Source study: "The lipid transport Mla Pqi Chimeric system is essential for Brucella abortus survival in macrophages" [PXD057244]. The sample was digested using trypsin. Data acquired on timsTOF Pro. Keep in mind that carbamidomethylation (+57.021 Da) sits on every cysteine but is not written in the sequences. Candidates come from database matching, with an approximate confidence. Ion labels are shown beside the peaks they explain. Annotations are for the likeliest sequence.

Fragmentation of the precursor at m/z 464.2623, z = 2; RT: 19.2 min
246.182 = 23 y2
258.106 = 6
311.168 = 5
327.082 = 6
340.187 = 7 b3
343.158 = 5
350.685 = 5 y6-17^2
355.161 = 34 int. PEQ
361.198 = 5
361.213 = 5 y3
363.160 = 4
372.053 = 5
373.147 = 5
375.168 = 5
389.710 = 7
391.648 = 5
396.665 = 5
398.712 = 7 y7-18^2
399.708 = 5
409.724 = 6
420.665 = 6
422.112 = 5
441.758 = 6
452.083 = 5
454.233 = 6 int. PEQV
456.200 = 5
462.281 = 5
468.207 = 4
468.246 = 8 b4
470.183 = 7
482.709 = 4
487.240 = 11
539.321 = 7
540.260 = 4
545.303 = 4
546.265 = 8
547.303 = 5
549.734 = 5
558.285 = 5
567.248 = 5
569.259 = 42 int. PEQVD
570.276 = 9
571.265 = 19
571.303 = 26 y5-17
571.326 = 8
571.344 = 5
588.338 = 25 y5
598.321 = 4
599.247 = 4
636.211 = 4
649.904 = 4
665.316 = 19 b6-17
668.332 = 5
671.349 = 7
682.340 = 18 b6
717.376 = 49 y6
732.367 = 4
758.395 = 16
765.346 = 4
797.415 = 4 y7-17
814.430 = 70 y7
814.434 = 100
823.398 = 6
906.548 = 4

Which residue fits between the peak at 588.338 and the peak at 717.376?
Gap 129.038: glutamate (E), residue mass 129.043.

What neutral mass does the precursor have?
926.510 Da, i.e. (m/z − 1.00728) × 2.

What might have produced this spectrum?
LPEQVDVK, 0.99

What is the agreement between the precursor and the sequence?
Theory gives m/z 464.2609; the error is then +3.0 ppm.

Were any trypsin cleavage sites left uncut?
It has none.

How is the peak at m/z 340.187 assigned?
m/z 340.187 is assigned as b3, that is, the first 3 residues (LPE), charge 1+.

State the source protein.
Phenazine biosynthesis protein, PhzF family (BruAb1_1370, Q57CD3), residues 134 to 141.